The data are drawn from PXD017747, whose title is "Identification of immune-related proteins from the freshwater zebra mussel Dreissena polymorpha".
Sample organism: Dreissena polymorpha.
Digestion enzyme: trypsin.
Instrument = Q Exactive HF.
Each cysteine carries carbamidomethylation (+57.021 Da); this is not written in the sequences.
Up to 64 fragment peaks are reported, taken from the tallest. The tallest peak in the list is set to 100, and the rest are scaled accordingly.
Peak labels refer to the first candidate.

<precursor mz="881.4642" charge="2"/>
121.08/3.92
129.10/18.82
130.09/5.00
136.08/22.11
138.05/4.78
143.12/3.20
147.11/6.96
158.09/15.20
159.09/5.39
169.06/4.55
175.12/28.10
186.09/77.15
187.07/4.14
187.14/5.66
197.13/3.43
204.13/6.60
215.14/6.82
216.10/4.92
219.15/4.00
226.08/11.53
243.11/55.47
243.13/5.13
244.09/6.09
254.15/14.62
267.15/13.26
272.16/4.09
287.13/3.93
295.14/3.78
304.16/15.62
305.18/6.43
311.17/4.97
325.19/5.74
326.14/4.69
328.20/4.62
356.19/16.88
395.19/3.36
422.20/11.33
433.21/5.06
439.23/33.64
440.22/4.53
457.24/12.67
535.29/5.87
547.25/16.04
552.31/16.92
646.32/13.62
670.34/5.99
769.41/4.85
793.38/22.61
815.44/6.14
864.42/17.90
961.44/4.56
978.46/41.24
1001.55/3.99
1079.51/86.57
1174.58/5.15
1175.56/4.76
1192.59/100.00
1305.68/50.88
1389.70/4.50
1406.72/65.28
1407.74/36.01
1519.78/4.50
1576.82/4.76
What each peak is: 158.09 is a_2, 169.06 is b_2-NH3, 175.12 is y_1, 186.09 is b_2, 187.14 is int(LT-CO), 197.13 is int(LT-H2O), 215.14 is int(LT), 216.10 is int(TN), 226.08 is b_3-NH3, 243.11 is b_3, 244.09 is int(NE), 254.15 is int(GLT-H2O), 272.16 is int(GLT), 287.13 is y_2-NH3, 304.16 is y_2, 328.20 is a_4, 356.19 is b_4, 433.21 is y_3, 439.23 is b_5-H2O, 440.22 is b_5-NH3, 457.24 is b_5, 547.25 is y_4, 552.31 is b_6-H2O, 646.32 is y_5, 793.38 is y_6, 815.44 is y_15-H2O++, 864.42 is y_7, 961.44 is y_8-NH3, 978.46 is y_8, 1079.51 is y_9, 1174.58 is y_10-H2O, 1175.56 is y_10-NH3, 1192.59 is y_10, 1305.68 is y_11, 1389.70 is y_12-NH3, 1406.72 is y_12, 1576.82 is y_14
Suggested sequence: NAGLTILTNAFVNEER
Match probability: 0.99
Competing matches: none found
Modifications: none
Formula: C76H124N22O26
Share of listed intensity explained: 80%
Cleavages seen: 14 of 15
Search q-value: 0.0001
From protein: Uncharacterized protein (DPMN_153654, A0A9D4J8F8)
Location: 247-262
Protein's organism: Dreissena polymorpha
Measured neutral mass: 1760.914 Da
Residues the ladder does not order: N1-A2